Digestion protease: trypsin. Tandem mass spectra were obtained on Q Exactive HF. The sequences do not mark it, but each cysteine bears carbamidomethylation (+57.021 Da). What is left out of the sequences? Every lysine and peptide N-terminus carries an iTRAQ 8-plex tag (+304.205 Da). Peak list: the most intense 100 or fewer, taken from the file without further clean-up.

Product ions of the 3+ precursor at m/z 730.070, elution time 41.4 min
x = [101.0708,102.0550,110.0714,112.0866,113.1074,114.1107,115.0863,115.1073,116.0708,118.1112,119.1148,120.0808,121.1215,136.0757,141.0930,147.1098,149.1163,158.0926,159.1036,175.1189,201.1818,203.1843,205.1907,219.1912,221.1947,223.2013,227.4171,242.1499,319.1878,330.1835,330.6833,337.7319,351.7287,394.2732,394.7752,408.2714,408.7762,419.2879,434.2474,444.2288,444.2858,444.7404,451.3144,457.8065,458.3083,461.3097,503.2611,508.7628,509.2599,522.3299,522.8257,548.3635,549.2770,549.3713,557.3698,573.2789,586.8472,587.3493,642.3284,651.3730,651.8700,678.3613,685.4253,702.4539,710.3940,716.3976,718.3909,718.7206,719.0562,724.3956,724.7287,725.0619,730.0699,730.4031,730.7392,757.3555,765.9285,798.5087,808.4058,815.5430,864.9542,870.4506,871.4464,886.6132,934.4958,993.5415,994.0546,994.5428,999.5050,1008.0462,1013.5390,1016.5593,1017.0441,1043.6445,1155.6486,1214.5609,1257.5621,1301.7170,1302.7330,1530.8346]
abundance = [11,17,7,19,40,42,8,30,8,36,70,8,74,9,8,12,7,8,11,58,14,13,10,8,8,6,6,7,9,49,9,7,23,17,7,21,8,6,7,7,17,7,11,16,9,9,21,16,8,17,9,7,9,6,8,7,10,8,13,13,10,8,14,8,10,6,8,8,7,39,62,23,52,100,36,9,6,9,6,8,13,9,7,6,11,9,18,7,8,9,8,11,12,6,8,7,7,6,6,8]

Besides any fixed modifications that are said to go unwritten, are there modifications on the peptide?
No reportable modification.

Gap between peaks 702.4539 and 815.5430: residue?
Gap of 113.0891 observed, consistent with residue mass 113.0841 for leucine or isoleucine (L/I).

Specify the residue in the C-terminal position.
R, arginine.

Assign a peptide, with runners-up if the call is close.
RIQLVEEELDRAQER
Confidence: 99%

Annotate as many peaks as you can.
Q immonium (101.0708) | E immonium (102.0550) | R-NH3 immonium (112.0866) | reporter (113.1074) | reporter (114.1107) | reporter (115.1073) | reporter (118.1112) | reporter (119.1148) | reporter (121.1215) | y1-NH3 (158.0926) | y1 (175.1189) | internal IQ (242.1499) | y5^2 (330.1835) | y5^2 13C (330.6833) | b3^2 (351.7287) | b4^2 (408.2714) | b4^2 13C (408.7762) | y7^2 (444.2288) | b5^2 (457.8065) | b5^2 13C (458.3083) | b1 (461.3097) | y4 (503.2611) | y8^2 (508.7628) | y8^2 13C (509.2599) | b6^2 (522.3299) | b2-NH3 (557.3698) | y9^2 (573.2789) | b7^2 (586.8472) | b7^2 13C (587.3493) | y5-NH3 (642.3284) | b8^2 (651.3730) | b8^2 13C (651.8700) | b3-NH3 (685.4253) | b3 (702.4539) | prec-NH3^3 (724.3956) | prec-NH3^3 13C (724.7287) | prec-NH3^3 13C2 (725.0619) | prec^3 (730.0699) | prec^3 13C (730.4031) | prec^3 13C2 (730.7392) | y6-NH3 (757.3555) | b4-NH3 (798.5087) | b4 (815.5430) | y7-NH3 (870.4506) | y7-NH3 13C (871.4464) | b13-NH3^2 (934.4958) | y8-NH3 (999.5050) | b6 (1043.6445) | b7-NH3 (1155.6486) | y10-NH3 (1257.5621) | b8 (1301.7170)

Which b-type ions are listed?
b1, b3, b4, b5, b6, b7 and b8.

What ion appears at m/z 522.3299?
Ion: b6^2. m/z: 522.3299. Corresponds to the first 6 residues (RIQLVE), charge 2+.

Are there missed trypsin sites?
Cleavage was missed after R1 and R11, for a total of 2.

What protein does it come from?
Tropomyosin 3 (TPM3, A0A452F0D3), residues 91 to 105 (not unique: other genes encoding it, 7).